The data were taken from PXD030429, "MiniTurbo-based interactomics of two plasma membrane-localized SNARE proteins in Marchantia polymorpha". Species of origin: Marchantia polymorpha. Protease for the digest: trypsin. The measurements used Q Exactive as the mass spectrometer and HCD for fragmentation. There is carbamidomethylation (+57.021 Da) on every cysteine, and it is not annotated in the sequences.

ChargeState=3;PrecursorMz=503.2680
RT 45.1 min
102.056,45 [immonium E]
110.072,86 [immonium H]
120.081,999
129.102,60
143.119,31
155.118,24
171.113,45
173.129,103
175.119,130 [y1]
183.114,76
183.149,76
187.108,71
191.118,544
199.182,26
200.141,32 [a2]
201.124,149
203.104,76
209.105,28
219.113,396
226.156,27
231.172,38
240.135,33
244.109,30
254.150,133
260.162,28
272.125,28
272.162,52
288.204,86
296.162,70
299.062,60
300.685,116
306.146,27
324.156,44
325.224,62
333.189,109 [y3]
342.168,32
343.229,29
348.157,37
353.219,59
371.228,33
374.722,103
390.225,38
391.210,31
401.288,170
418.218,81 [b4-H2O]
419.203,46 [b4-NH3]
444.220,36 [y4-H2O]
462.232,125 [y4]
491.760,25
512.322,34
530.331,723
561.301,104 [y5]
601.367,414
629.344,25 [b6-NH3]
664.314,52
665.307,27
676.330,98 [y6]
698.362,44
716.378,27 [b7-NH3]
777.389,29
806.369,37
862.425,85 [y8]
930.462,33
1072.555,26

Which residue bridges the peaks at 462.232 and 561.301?
Here the gap is 99.069, a match for valine (V) with its residue mass of 99.068.

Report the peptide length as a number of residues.
Residues: 14.

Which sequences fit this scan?
1) QVAHPISVDVETGR, probability 0.99